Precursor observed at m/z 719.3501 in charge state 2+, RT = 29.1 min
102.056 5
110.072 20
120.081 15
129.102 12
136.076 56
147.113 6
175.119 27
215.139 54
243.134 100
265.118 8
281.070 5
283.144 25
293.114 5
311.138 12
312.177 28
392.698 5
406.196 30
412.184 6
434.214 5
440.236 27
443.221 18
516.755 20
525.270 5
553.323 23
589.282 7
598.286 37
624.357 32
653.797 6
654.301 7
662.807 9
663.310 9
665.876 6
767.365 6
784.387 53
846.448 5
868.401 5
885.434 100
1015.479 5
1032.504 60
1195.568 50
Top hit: LEYFTC(cam)ALQHR (confidence 99%)
Formula: C64H96N18O18S; Matched intensity: 96%; Bonds covered: 10 of 10; Source protein: Superkiller complex protein 3 (SKIC3, Q6PGP7); Residues: 700-710; Organism: Homo sapiens; Precursor neutral mass: 1436.686 Da; Order taken from the database: none
Ions assigned:
- 102.056: imm E
- 110.072: imm H
- 120.081: imm F
- 136.076: imm Y
- 175.119: y1
- 215.139: a2
- 243.134: b2
- 265.118: internal EY-CO
- 283.144: internal YF-CO
- 293.114: internal EY
- 311.138: internal YF
- 312.177: y2
- 392.698: y6++
- 406.196: b3
- 412.184: internal YFT
- 434.214: y7-H2O++
- 440.236: y3
- 443.221: y7++
- 516.755: y8++
- 553.323: y4
- 589.282: y9-H2O++
- 598.286: y9++
- 624.357: y5
- 653.797: y10-H2O++
- 654.301: y10-H2O++ 13C
- 662.807: y10++
- 663.310: y10++ 13C
- 767.365: y6-NH3
- 784.387: y6
- 868.401: y7-NH3
- 885.434: y7
- 1015.479: y8-NH3
- 1032.504: y8
- 1195.568: y9

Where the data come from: Organism: Homo sapiens. The sample: run type: fraction series; strain: Hep3B; material: cells; health: hepatocellular carcinoma; method: Q Exactive, data-dependent LC-MS/MS; fraction: fraction 13. Fragmentation was carried out by HCD.